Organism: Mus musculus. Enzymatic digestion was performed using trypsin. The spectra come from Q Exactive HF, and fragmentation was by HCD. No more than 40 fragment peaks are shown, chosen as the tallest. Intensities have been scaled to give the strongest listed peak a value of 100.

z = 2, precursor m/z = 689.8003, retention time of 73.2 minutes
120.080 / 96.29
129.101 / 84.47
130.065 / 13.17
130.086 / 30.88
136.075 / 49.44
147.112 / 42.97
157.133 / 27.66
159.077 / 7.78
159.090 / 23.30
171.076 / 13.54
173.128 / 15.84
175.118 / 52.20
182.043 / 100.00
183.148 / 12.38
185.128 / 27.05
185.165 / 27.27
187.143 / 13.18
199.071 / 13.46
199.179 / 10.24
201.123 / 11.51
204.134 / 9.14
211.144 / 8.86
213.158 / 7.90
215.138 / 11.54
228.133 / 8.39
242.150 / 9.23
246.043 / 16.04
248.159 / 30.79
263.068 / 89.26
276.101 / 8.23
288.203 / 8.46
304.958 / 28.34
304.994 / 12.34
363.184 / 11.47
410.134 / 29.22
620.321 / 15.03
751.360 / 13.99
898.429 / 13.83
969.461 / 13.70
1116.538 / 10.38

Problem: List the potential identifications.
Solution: DM(ox)FAFMGSLDTK
Confidence: near certain

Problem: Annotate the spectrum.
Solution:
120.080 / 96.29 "Imm-F"
129.101 / 84.47 "y1-H2O"
130.065 / 13.17 "?"
130.086 / 30.88 "y1-NH3"
136.075 / 49.44 "?"
147.112 / 42.97 "y1"
157.133 / 27.66 "?"
159.077 / 7.78 "?"
159.090 / 23.30 "?"
171.076 / 13.54 "?"
173.128 / 15.84 "?"
175.118 / 52.20 "?"
182.043 / 100.00 "?"
183.148 / 12.38 "?"
185.128 / 27.05 "?"
185.165 / 27.27 "?"
187.143 / 13.18 "?"
199.071 / 13.46 "b2-CH4SO"
199.179 / 10.24 "?"
201.123 / 11.51 "?"
204.134 / 9.14 "?"
211.144 / 8.86 "?"
213.158 / 7.90 "?"
215.138 / 11.54 "?"
228.133 / 8.39 "?"
242.150 / 9.23 "?"
246.043 / 16.04 "?"
248.159 / 30.79 "y2"
263.068 / 89.26 "b2"
276.101 / 8.23 "int. MGS"
288.203 / 8.46 "?"
304.958 / 28.34 "?"
304.994 / 12.34 "?"
363.184 / 11.47 "y3"
410.134 / 29.22 "b3"
620.321 / 15.03 "y6"
751.360 / 13.99 "y7"
898.429 / 13.83 "y8"
969.461 / 13.70 "y9"
1116.538 / 10.38 "y10"

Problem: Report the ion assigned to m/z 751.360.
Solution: m/z 751.360 is y7: the last 7 residues (MGSLDTK), charge 1+.

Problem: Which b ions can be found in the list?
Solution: b2 and b3.